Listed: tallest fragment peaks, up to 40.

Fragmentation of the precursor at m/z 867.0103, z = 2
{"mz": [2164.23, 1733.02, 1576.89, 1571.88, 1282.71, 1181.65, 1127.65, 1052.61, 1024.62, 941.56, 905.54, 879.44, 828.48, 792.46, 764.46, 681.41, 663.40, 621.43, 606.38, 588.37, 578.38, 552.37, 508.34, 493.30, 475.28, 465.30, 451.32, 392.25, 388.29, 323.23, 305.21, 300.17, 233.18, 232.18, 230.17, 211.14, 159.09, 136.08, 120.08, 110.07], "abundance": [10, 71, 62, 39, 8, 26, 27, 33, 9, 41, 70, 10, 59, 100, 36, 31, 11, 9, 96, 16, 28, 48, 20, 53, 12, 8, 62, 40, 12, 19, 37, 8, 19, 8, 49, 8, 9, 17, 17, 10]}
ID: [TMTpro]-STLWLFETK[TMTpro]
Estimated probability: 99%
Formula: C70[13C]14H131N13[15N]4O21
Calculated monoisotopic mass: 1732.0057 Da
Precursor error: +0.2 ppm
Cleavages seen: 8 of 8
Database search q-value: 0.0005
From protein: Xin actin-binding repeat-containing protein 1 (XIRP1, Q702N8)
Organism: Homo sapiens
Ions assigned: 792.46 b4; 606.38 b3; 1733.02 p; 905.54 b5; 451.32 y1; 828.48 y4; 493.30 b2; 552.37 y2; 941.56 y5; 392.25 b1; 305.21 intact tag; 764.46 a4; 1052.61 b6; 681.41 y3; 578.38 a3; 1127.65 y6; 1181.65 b7; 120.08 immonium F; 588.37 b3-18; 475.28 b2-18; 663.40 y3-18; 159.09 immonium W; 1024.62 a6; 465.30 a2; 300.17 LW internal; 1282.71 b8

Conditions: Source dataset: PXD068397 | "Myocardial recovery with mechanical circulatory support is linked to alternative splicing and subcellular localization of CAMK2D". Sample origin: Homo sapiens. The digestion used trypsin. Acquisition instrument: Q Exactive HF-X. Fragment m/z values are singly charged equivalents where a charge could be assigned, and as recorded otherwise.